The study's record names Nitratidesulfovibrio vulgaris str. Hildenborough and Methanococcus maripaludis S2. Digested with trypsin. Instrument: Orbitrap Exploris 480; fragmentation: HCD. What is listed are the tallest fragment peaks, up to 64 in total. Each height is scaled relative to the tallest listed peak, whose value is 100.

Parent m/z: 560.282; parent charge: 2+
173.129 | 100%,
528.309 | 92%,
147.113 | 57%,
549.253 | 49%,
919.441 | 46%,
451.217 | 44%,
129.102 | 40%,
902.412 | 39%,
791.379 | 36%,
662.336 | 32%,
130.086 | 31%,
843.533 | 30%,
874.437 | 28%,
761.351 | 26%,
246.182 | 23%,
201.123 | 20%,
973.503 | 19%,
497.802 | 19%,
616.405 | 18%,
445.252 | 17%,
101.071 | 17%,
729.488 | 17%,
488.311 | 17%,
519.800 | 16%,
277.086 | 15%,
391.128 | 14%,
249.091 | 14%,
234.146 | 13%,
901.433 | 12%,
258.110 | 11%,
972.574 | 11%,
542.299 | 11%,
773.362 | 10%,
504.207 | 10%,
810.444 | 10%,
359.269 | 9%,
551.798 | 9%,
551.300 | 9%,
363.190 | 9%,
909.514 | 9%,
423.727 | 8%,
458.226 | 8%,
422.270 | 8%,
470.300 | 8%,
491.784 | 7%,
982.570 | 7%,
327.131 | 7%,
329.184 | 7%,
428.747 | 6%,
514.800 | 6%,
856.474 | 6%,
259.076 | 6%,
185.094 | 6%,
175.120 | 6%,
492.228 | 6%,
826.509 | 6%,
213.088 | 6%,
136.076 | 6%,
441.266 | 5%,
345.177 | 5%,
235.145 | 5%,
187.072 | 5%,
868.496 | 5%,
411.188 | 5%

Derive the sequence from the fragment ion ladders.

Precursor at m/z 560.282 and 2+, hence neutral mass 1118.549 Da.

We read the y series from the C-terminus, starting from water plus a proton (19.018):
y1 147.113: +128.095 = K
y2 234.146: +87.033 = S
y3 363.190: +129.044 = E
y4 492.228: +129.038 = E
y5 549.253: +57.025 = G
y6 662.336: +113.083 = L/I
y7 791.379: +129.043 = E
y8 919.441: +128.062 = Q
Final y -> MH+: 200.12 = possibly L/I + S, or T + V (order not shown)

b ladder as read from the N-terminus, with a proton (1.007) as the base:
b2 201.123: +200.116 = possibly L/I + S, or T + V (order not shown)
b3 329.184: +128.061 = Q
b4 458.226: +129.042 = E

From these steps alone: [200.116]QELGEESK. L is written for L/I.

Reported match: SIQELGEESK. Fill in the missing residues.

200.116 = SI (calculated 200.116)
The peptide's calculated mass is 1118.546 Da.

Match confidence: 99%
Fragment matches: 147.113 is y1+, 234.146 is y2+, 363.190 is y3+, 492.228 is y4+, 549.253 is y5+, 662.336 is y6+, 791.379 is y7+, 919.441 is y8+, 201.123 is b2+, 329.184 is b3+, 458.226 is b4+, 129.102 is y1-H2O+, 130.086 is y1-NH3+, 345.177 is y3-H2O+, 773.362 is y7-H2O+, 901.433 is y8-H2O+, 902.412 is y8-NH3+, 451.217 is y8-H2O++, 173.129 is a2+, 187.072 is int. GE, 258.110 is int. QE, 101.071 is Imm-Q
Likely co-fragmented peptide: M[+15.9949]ENLKEIVK, charge 2, m/z 560.31; its peaks: 246.182 is y2+, 277.086 is b2+, 359.269 is y3+, 391.128 is b3+, 488.311 is y4+, 616.405 is y5+, 729.488 is y6+, 761.351 is b6+, 843.533 is y7+, 874.437 is b7+, 972.574 is y8+, 973.503 is b8+